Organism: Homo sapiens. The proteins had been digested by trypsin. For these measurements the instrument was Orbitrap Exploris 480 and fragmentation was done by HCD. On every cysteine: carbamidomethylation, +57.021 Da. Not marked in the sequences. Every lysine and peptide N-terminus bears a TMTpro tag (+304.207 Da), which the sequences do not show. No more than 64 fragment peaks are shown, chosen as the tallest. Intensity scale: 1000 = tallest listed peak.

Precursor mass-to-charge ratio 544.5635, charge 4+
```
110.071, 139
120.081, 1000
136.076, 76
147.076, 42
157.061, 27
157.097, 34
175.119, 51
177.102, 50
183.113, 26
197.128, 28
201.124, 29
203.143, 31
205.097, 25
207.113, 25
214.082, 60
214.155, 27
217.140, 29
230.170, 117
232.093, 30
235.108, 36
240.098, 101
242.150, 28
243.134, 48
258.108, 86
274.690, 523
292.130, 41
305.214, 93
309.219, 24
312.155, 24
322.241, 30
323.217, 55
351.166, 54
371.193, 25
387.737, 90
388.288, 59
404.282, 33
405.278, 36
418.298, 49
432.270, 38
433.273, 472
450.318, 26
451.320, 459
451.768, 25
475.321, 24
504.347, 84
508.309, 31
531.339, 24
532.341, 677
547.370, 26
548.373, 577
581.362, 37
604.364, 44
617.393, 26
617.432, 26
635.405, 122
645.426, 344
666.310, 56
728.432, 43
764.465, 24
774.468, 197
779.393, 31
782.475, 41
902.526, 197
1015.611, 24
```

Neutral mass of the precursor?
2174.225 Da, which is the difference m/z − 1.00728 multiplied by 4.

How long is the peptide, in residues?
Residue count: 14.

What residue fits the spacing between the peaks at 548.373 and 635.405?
The distance between the peaks is 87.032, which fits the residue mass of serine (S), 87.032.

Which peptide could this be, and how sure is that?
QVIEQLSSGFFSPK 99%

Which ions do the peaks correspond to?
y1 451.320
y2 548.373
y2^2 274.690
y3 635.405
y4 782.475
b1 433.273
b2 532.341
b3 645.426
b4 774.468
b5 902.526
b6 1015.611
y3-H2O 617.393
y4-H2O 764.465
a1 405.278
a2 504.347
a3 617.432
GF-CO internal 177.102
LS-H2O internal 183.113
LS internal 201.124
GF internal 205.097
FS-CO internal 207.113
SSG-H2O internal 214.082
QL-CO internal 214.155
SSG internal 232.093
FS internal 235.108
EQ-H2O internal 240.098
QL internal 242.150
IE internal 243.134
EQ internal 258.108
SGF internal 292.130
IEQ internal 371.193
Imm-F 120.081
tag ion 305.214

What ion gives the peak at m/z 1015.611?
m/z 1015.611 is labelled b6, which refers to the first 6 residues (QVIEQL), charge 1+.

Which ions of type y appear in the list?
y1, y2, y3 and y4.

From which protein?
Glycogen phosphorylase, muscle form (PYGM, P11217), residues 741 to 754.